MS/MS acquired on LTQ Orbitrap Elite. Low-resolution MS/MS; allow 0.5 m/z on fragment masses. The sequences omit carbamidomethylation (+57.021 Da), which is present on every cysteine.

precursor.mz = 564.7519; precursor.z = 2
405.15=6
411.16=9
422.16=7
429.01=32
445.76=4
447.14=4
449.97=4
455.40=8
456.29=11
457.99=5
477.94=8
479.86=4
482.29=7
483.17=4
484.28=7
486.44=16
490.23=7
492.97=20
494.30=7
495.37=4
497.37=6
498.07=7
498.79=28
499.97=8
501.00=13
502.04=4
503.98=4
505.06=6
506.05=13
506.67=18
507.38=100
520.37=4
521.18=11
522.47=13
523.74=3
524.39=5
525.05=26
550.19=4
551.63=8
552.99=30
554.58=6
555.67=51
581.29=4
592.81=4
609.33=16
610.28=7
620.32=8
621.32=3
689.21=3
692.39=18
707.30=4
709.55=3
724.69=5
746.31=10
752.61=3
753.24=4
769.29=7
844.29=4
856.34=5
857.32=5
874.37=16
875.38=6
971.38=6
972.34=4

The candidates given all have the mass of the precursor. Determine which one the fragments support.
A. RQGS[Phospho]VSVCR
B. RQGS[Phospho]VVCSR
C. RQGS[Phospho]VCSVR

B. Matched b and y ions per candidate: 6 for A, 8 for B and 6 for C.

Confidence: confident, 99%
Fragment matches: 422.16 y3 +CSR, 521.18 y4 +V, 620.32 y5 +V, 844.29 y7 +GS[Phospho], 707.30 b6, 405.15 y3-NH3, 746.31 y7-H3PO4, 874.37 y8-H3PO4, 411.16 b4-H3PO4, 609.33 b6-H3PO4, 856.34 b8-H3PO4, 429.01 b8-H3PO4 2+, 555.67 parent-H2O 2+, 610.28 b6-H3PO4 13C, 621.32 y5 13C, 875.38 y8-H3PO4 13C